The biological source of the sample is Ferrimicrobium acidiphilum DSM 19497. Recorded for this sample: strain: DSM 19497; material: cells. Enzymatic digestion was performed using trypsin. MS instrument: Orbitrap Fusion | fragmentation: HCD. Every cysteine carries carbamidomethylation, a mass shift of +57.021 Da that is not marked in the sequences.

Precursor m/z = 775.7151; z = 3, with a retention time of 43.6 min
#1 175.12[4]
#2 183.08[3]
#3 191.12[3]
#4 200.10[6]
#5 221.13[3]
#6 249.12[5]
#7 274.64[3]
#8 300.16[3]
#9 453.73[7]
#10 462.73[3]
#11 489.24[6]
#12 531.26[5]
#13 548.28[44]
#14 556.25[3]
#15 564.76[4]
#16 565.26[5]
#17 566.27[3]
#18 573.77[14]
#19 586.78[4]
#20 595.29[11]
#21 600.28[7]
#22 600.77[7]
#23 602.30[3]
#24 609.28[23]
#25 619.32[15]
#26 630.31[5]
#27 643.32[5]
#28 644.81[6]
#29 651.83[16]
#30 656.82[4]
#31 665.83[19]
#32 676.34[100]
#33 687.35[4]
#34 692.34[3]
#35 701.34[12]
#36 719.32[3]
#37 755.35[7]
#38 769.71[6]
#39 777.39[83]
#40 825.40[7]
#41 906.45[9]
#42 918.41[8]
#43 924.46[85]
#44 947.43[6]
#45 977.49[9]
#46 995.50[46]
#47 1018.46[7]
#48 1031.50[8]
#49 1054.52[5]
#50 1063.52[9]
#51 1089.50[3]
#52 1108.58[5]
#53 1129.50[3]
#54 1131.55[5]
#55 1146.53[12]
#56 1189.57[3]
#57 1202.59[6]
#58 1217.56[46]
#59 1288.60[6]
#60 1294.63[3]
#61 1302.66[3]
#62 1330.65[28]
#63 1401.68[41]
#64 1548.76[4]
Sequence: AQSW[Dioxidation]LHYIDALAFTGAPFER - strong
Elemental formula: C108H153N27O31; Calculated mass: 2324.1226 Da; Bond coverage: 13 of 19; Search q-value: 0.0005; Protein: Putative lipoprotein YerB (yerB, A0A0D8FX20); Species: Ferrimicrobium acidiphilum; Measured neutral mass: 2324.123 Da; Residues whose order the peaks leave open: A1-Q2, S3-H6, P17-E19
What each peak is: 676.34 y6 | 924.46 y8 | 777.39 y7 | 1217.56 b10 | 995.50 y9 | 548.28 y4 | 1401.68 b12 | 1330.65 b11 | 609.28 b10^2 | 665.83 b11^2 | 619.32 y5 | 573.77 b9^2 | 1146.53 b9 | 701.34 b12^2 | 1063.52 y18^2 | 977.49 y9-18 | 906.45 y8-18 | 1031.50 b8 | 918.41 b7 | 825.40 b14^2 | 453.73 y8-18^2 | 755.35 b6 | 600.77 b10-17^2 | 600.28 b5-18 | 200.10 b2 | 769.71 precursor-18^3 | 489.24 y9-18^2 | 1108.58 y10 | 565.26 b9-17^2 | 531.26 y4-17 | 249.12 internal FT | 1054.52 y18-18^2 | 175.12 y1 | 656.82 b11-18^2 | 1548.76 b13 | 564.76 b9-18^2 | 602.30 y5-17 | 274.64 y4^2 | 1189.57 a10 | 692.34 b12-18^2 | 556.25 internal SW[Dioxidation]LH | 221.13 internal FT-28 | 183.08 b2-17 | 1129.50 b9-17 | 462.73 y8^2 | 300.16 internal IDA